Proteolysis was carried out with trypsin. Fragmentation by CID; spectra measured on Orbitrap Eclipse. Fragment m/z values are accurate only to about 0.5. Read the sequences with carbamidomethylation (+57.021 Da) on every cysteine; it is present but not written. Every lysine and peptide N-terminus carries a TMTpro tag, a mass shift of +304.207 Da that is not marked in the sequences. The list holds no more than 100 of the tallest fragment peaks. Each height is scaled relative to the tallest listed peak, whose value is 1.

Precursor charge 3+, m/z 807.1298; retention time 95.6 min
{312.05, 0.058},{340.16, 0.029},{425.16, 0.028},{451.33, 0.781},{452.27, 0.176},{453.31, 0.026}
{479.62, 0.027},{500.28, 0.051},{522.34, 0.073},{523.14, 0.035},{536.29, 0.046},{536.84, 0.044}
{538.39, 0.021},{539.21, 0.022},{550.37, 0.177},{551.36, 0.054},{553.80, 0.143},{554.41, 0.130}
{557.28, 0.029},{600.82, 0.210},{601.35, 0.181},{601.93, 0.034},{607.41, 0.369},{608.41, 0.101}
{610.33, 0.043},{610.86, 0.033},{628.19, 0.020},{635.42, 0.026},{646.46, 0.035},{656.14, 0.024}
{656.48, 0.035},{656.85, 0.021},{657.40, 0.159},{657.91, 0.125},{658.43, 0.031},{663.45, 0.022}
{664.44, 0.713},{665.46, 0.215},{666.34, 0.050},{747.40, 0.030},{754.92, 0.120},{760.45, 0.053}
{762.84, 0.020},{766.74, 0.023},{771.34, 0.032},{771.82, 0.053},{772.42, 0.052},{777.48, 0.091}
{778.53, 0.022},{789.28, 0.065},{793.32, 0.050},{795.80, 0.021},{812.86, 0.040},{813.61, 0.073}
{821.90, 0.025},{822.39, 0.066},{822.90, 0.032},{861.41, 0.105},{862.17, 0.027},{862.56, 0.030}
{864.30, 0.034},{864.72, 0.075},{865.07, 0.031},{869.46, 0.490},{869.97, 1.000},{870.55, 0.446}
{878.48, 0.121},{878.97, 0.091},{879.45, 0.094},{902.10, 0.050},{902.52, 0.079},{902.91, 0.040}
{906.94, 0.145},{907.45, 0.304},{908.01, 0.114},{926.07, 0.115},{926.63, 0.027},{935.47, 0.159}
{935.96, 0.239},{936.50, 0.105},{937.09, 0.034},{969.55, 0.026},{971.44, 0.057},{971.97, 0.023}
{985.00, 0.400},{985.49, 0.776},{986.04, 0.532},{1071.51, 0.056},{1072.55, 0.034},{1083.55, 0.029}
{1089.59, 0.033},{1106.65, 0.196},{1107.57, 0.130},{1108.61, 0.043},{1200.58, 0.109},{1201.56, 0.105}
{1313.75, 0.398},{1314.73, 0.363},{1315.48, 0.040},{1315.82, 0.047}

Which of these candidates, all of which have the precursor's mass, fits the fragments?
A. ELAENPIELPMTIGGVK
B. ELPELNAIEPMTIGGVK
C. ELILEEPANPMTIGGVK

Answer A: ELAENPIELPMTIGGVK. Matched ions (b and y): 15 for A, 11 for B and 13 for C.

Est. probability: 99%
Peak annotations:
451.33	y(1)
550.37	y(2)
607.41	y(3)
664.44	y(4)
777.48	y(5)
1106.65	y(8)
553.80	y(8)²⁺
610.33	y(9)²⁺
747.40	b(4)
861.41	b(5)
1071.51	b(7)
1200.58	b(8)
600.82	b(8)²⁺
1313.75	b(9)
657.40	b(9)²⁺
821.90	b(12)²⁺
878.97	b(13)²⁺
907.45	b(14)²⁺
935.96	b(15)²⁺
985.49	b(16)²⁺
646.46	y(4)-H2O
760.45	y(5)-NH3
869.46	b(13)-H2O²⁺
452.27	y(1) M+1
551.36	y(2) M+1
608.41	y(3) M+1
665.46	y(4) M+1
778.53	y(5) M+1
1072.55	b(7) M+1
1107.57	y(8) M+1
1314.73	b(9) M+1